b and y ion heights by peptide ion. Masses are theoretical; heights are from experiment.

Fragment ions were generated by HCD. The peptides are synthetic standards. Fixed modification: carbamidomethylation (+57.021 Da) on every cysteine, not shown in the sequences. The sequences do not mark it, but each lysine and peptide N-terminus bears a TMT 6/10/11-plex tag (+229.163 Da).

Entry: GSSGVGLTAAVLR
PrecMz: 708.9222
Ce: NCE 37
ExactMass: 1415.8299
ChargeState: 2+
mass: [1242.725,1130.653,1129.641,1043.621,1030.573,959.536,956.589,899.567,888.499,800.499,787.451,743.477,674.367,630.393,617.346,529.346,518.277,461.256,458.309,387.271,374.224,288.203,287.192,175.119]
intensity: [13,16,17,12,35,21,13,5,16,22,27,5,46,9,31,9,23,13,6,6,17,13,20,100]
ion: ["b12","y12","b11","y11","b10","b9","y10","y9","b8","y8","b7","y7","b6","y6","b5","y5","b4","b3","y4","y3","b2","y2","b1","y1"]

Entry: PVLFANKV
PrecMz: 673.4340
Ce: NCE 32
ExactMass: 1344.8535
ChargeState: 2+
mass: [1019.645,920.577,871.524,807.493,757.481,686.444,660.424,614.895,589.387,539.375,475.344,426.291]
intensity: [20,73,12,100,27,49,66,77,30,97,17,77]
ion: ["y7","y6","b6","y5","b5","b4","y4","b7(2+)","y3","b3","y2","b2"]

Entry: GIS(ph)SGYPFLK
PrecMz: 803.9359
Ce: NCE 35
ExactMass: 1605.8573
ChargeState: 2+
mass: [1040.598,953.566,896.544,874.391,733.481,711.328,636.428,489.360,400.276,376.276,287.192]
intensity: [13,9,7,8,100,3,7,28,31,71,40]
ion: ["y7","y6","y5","b6","y4","b5","y3","y2","b2","y1","b1"]

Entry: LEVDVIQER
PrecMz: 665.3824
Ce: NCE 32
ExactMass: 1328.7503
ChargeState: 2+
mass: [1155.646,1026.603,987.511,898.545,858.468,785.461,759.400,686.392,644.373,571.365,545.304,472.297,432.220,343.254,304.162,175.119]
intensity: [24,16,31,36,21,59,12,100,89,11,6,32,5,30,4,55]
ion: ["b8","b7","y8","b6","y7","b5","y6","b4","y5","b3","y4","b2","y3","b1","y2","y1"]

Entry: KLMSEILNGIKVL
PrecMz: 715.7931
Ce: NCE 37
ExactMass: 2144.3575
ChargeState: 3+
mass: [1558.944,1445.860,1314.819,1273.795,1227.787,1160.711,1098.745,1047.627,985.661,918.585,872.577,831.553,779.976,779.476,758.534,723.434,722.934,701.512,700.512,694.423,637.401,588.428,587.428,580.859,524.317,459.796,416.280,351.260,350.760,294.718,294.218,231.170,132.102]
intensity: [2,2,2,3,2,7,2,11,13,2,20,1,3,3,19,11,16,7,3,17,26,22,9,52,100,10,13,5,10,2,6,3,2]
ion: ["y12","y11","y10","b7","y9","b6","y8","b5","y7","b4","y6","b3","y12(2+)","b10(2+)","y5","y11(2+)","b9(2+)","y4","b2","b8(2+)","b7(2+)","y3","b1","b6(2+)","b5(2+)","b4(2+)","b3(2+)","y4(2+)","b2(2+)","y3(2+)","b1(2+)","y2","y1"]

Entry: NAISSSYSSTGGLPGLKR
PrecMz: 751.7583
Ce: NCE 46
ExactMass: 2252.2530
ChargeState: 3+
mass: [1725.933,1464.837,1301.774,1214.742,1127.710,1039.526,1026.662,969.641,912.619,799.535,789.430,702.398,615.366,564.359,532.377,528.334,415.250,400.271,344.213,175.119]
intensity: [5,5,14,6,9,7,17,4,4,46,41,30,36,5,4,65,100,17,61,26]
ion: ["y15","y12","y11","y10","y9","b8","y8","y7","y6","y5","b6","b5","b4","y9(2+)","y2","b3","b2","y5(2+)","b1","y1"]

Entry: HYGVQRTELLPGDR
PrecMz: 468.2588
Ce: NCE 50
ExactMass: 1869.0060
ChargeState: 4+
mass: [900.479,814.441,686.382,670.388,600.820,587.314,557.304,536.298,530.292,485.775,444.220,407.724,367.229,347.167,343.695,324.186,294.161,290.146,265.650,222.614,184.118,175.119]
intensity: [1,4,8,2,10,34,3,4,8,10,72,4,77,42,4,2,14,6,4,15,11,100]
ion: ["y8","b5","b4","y6","b8(2+)","b3","y5","b7(2+)","b2","b6(2+)","y4","b5(2+)","b1","y3","b4(2+)","b6(3+)","b3(2+)","y2","b2(2+)","y4(2+)","b1(2+)","y1"]

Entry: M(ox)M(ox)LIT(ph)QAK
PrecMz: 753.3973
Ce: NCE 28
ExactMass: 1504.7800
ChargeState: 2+
mass: [1130.519,1129.589,982.554,869.469,756.385,750.409,637.325,575.371,524.241,447.313,377.206,376.276]
intensity: [7,8,6,5,15,30,18,100,11,37,22,58]
ion: ["b7","y7","y6","y5","y4","b4","b3","y3","b2","y2","b1","y1"]

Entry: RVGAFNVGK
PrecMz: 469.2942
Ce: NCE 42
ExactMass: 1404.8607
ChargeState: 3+
mass: [1030.599,1020.604,874.510,793.477,760.467,646.409,613.398,542.361,532.366,515.803,487.293,437.758,433.297,386.271,380.737,376.276,307.203,271.684,193.639]
intensity: [2,1,14,2,7,9,9,10,23,3,4,31,100,8,8,24,7,10,8]
ion: ["b8","y8","b6","y5","b5","y4","b4","b3","y3","b8(2+)","b7(2+)","b6(2+)","y2","b1","b5(2+)","y1","b4(2+)","b3(2+)","b1(2+)"]

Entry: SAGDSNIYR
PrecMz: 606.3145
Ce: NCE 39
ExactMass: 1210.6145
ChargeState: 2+
mass: [1037.510,895.427,874.447,824.390,767.368,761.363,652.341,647.320,565.309,560.288,451.266,445.261,388.239,338.182,317.202,175.119]
intensity: [15,16,35,12,3,95,100,19,4,85,5,9,11,11,23,83]
ion: ["b8","y8","b7","y7","y6","b6","y5","b5","y4","b4","y3","b3","b2","y2","b1","y1"]

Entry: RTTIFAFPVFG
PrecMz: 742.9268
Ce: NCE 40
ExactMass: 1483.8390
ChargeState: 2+
mass: [1262.746,1163.677,1066.625,919.556,848.519,701.451,631.877,588.367,582.342,533.816,460.282,424.763,419.229,386.271,223.108]
intensity: [5,3,42,75,35,12,5,6,22,70,100,57,9,8,44]
ion: ["b9","b8","b7","b6","b5","b4","b9(2+)","b3","b8(2+)","b7(2+)","b6(2+)","b5(2+)","y4","b1","y2"]

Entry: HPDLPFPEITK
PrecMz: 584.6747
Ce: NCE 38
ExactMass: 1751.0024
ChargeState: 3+
mass: [1162.609,1060.624,963.571,936.514,816.503,789.446,719.450,693.398,692.393,590.407,579.309,517.287,482.289,477.323,468.761,464.282,408.755,395.226,376.276,367.229,346.700,290.158,239.165]
intensity: [1,1,6,19,67,6,35,20,76,72,77,1,2,100,5,1,27,59,46,98,50,74,1]
ion: ["b8","y7","y6","b6","y5","b5","y4","y10(2+)","b4","y3","b3","b7(2+)","y6(2+)","y2","b6(2+)","b2","y5(2+)","b5(2+)","y1","b1","b4(2+)","b3(2+)","y2(2+)"]